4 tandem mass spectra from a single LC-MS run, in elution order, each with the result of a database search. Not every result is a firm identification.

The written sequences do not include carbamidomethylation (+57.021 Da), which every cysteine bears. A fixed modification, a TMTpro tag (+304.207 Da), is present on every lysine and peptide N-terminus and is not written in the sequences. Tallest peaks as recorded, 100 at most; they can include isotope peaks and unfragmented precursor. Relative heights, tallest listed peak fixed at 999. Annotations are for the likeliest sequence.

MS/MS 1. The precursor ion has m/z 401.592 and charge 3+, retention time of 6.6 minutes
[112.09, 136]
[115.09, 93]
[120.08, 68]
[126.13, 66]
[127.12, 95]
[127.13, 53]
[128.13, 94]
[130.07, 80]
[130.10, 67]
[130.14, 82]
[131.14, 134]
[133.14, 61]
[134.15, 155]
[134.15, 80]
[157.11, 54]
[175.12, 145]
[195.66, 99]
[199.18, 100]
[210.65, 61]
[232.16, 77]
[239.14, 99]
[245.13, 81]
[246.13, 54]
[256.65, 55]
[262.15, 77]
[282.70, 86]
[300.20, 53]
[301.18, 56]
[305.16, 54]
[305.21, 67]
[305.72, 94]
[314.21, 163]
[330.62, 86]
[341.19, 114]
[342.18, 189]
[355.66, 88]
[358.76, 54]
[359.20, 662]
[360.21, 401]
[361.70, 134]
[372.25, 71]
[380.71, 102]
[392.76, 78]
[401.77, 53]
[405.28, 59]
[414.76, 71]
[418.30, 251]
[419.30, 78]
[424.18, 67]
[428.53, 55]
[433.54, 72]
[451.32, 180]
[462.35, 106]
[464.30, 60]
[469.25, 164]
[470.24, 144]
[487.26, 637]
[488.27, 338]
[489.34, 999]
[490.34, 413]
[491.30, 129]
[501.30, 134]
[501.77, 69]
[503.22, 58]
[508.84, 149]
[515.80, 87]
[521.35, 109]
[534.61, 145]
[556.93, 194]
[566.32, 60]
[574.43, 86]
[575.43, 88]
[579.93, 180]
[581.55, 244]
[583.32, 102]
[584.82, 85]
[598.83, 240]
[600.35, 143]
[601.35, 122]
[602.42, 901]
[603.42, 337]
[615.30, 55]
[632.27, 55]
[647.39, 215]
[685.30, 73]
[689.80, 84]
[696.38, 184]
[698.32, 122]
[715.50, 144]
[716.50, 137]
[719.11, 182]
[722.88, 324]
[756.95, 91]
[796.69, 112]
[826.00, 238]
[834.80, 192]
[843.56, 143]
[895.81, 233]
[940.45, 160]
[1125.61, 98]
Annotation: 175.12 y1 +R; 262.15 y2 +S; 359.20 y3 +P; 487.26 y4 +Q; 600.35 y5 +I; 418.30 b1 +L; 489.34 b2 +A; 602.42 b3 +L; 715.50 b4 +I; 843.56 b5 +Q; 157.11 y1-H2O; 245.13 y2-NH3; 341.19 y3-H2O; 342.18 y3-NH3; 469.25 y4-H2O; 470.24 y4-NH3; 583.32 y5-NH3; 574.43 a3; 112.09 imm(R-NH3); 305.21 intact tag; 126.13 tag reporter; 127.12 tag reporter; 127.13 tag reporter; 128.13 tag reporter; 130.14 tag reporter; 131.14 tag reporter; 133.14 tag reporter; 134.15 tag reporter; 134.15 tag reporter; 419.30 b1 isotope; 488.27 y4 isotope; 490.34 b2 isotope; 575.43 a3 isotope; 601.35 y5 isotope; 603.42 b3 isotope; 716.50 b4 isotope
Candidate sequences:
* LALIQPSR via the M+1 peak, 99%
Molecular formula: C48[13C]7H97N13[15N]2O14; Theoretical neutral mass: 1200.7515 Da

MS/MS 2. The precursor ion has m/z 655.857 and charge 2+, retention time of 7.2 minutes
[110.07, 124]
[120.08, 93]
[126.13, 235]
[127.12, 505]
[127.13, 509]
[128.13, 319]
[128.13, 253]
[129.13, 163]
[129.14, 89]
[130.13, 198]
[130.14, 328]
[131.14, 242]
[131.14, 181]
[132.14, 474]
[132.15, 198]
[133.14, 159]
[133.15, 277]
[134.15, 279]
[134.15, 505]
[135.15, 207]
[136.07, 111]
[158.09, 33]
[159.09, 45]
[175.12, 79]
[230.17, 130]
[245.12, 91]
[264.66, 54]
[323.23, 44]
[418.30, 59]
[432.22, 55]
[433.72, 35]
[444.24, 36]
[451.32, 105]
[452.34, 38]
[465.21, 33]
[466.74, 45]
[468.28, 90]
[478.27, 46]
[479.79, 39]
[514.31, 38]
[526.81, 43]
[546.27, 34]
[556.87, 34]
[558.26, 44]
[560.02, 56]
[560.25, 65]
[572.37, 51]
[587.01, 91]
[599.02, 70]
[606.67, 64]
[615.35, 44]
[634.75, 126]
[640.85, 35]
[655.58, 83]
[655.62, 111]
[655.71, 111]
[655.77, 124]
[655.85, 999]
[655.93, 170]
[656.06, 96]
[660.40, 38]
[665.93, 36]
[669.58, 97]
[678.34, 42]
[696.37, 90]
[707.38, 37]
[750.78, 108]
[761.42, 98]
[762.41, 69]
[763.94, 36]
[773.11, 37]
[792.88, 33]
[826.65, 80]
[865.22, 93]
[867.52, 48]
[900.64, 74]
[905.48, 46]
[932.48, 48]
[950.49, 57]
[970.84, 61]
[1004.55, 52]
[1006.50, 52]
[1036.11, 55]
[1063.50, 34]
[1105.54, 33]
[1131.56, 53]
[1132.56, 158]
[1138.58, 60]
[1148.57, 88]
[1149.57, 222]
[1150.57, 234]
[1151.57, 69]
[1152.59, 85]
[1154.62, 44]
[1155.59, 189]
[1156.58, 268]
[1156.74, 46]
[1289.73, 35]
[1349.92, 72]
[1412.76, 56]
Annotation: 175.12 y1 +R; 696.37 y6; 468.28 b1 +Y; 615.35 b2 +F; 762.41 b3 +F; 950.49 b5 +TS; 158.09 y1-NH3; 245.12 y2-NH3; 932.48 b5-H2O; 655.85 p 2+; 120.08 imm(F); 136.07 imm(Y); 126.13 tag reporter; 127.12 tag reporter; 127.13 tag reporter; 128.13 tag reporter; 128.13 tag reporter; 129.13 tag reporter; 129.14 tag reporter; 130.13 tag reporter; 130.14 tag reporter; 131.14 tag reporter; 131.14 tag reporter; 132.14 tag reporter; 132.15 tag reporter; 133.14 tag reporter; 133.15 tag reporter; 134.15 tag reporter; 134.15 tag reporter; 135.15 tag reporter
Candidate sequences:
* YFFTSVSR, 65%

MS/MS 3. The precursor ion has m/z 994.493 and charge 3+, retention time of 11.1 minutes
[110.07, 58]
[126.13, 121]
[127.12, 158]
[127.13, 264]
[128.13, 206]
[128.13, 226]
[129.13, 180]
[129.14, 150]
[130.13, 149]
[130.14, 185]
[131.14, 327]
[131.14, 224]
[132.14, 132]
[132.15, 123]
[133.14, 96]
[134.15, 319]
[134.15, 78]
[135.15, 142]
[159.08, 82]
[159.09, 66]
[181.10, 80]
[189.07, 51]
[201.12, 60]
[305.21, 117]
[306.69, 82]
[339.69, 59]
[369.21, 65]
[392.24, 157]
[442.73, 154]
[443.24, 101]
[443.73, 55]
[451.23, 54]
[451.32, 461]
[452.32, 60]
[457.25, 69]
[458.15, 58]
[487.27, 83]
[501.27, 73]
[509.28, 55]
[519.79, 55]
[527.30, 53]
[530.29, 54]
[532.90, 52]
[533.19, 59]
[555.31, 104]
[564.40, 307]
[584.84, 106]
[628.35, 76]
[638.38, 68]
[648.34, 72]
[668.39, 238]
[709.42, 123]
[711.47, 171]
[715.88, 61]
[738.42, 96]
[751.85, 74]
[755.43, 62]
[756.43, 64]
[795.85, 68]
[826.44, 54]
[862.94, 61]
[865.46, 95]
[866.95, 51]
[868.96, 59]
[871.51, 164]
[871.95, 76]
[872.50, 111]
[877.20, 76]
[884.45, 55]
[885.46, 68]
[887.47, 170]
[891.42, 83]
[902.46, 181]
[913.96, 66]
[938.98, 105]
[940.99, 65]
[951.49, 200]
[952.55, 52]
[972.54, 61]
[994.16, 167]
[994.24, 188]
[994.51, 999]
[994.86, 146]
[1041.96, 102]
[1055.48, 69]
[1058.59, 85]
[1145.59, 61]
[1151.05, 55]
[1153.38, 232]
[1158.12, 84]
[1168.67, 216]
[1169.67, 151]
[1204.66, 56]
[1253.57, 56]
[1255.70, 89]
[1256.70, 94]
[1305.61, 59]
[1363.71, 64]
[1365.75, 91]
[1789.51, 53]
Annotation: 451.32 y1 +K; 564.40 y2 +L; 711.47 y3 +F; 871.51 y4 +C; 1168.67 y7 +PTV; 584.84 y7 2+; 1255.70 y8 +S; 628.35 y8 2+; 392.24 b1 +S; 555.31 b2 +Y; 668.39 b3 +L; 755.43 b4 +S; 902.46 b5 +M[+15.9949]; 1145.59 b8 +VGS; 1305.61 b9 +C; 884.45 b5-H2O; 305.21 intact tag; 126.13 tag reporter; 127.12 tag reporter; 127.13 tag reporter; 128.13 tag reporter; 128.13 tag reporter; 129.13 tag reporter; 129.14 tag reporter; 130.13 tag reporter; 130.14 tag reporter; 131.14 tag reporter; 131.14 tag reporter; 132.14 tag reporter; 132.15 tag reporter; 133.14 tag reporter; 134.15 tag reporter; 134.15 tag reporter; 135.15 tag reporter; 452.32 y1 isotope; 756.43 b4 isotope; 885.46 b5-H2O isotope; 1169.67 y7 isotope; 1256.70 y8 isotope
Candidate sequences:
* SYLSM[+15.9949]VGSCCTSASPTVCFLK via the M+2 peak, 99%
Molecular formula: C115[13C]14H209N27[15N]4O40S4; Theoretical neutral mass: 2978.4507 Da

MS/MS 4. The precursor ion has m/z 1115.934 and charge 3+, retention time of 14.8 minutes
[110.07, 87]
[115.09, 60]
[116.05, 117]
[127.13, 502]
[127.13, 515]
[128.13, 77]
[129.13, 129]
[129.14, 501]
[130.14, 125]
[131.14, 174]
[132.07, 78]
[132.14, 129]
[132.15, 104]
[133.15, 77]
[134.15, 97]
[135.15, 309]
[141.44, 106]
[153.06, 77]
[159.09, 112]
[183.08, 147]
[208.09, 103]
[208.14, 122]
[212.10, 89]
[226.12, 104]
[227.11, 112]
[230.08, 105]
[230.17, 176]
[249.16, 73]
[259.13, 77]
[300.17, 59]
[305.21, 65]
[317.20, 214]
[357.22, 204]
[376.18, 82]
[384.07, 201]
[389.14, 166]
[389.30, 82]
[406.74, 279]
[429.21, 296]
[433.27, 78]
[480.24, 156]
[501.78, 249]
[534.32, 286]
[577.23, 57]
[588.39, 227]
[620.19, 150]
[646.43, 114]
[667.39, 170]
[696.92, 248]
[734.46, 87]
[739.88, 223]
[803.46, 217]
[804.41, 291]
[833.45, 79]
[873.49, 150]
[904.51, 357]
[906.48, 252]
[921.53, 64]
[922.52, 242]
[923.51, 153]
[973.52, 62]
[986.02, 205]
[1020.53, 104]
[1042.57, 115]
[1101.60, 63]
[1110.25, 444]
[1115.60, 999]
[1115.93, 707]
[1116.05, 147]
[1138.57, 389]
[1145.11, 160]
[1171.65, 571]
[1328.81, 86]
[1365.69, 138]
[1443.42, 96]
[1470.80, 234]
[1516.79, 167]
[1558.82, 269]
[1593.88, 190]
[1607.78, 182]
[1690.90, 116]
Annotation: 433.27 b1 +Q; 534.32 b2 +T; 922.52 b6; 1365.69 b9 +PCW; 1607.78 b11 +IE; 986.02 b14 2+ +LHL; 1470.80 y10-NH3; 803.46 b5-H2O; 904.51 b6-H2O; 1115.60 p 3+; 110.07 imm(H); 159.09 imm(W); 305.21 intact tag; 127.13 tag reporter; 127.13 tag reporter; 128.13 tag reporter; 129.13 tag reporter; 129.14 tag reporter; 130.14 tag reporter; 131.14 tag reporter; 132.14 tag reporter; 132.15 tag reporter; 133.15 tag reporter; 134.15 tag reporter; 135.15 tag reporter; 1115.93 p 3+ isotope
Candidate sequences:
* QTVTSTPCWIELHLNGPLQWLDK via the M+1 peak, 25%
* QTVTSTPCWIELHLN[+0.9840]GPLQWLDK, 20%
The extra dalton could be deamidation or an isotope peak.

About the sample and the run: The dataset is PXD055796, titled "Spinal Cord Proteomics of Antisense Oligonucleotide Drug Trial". The sample was obtained from Homo sapiens. Experimental condition: run type: fraction series; material: spinal cord tissue; extract: high-pH reversed-phase peptide fraction; fraction: 23. Digestion: trypsin. Instrument = Orbitrap Astral; fragmentation = HCD.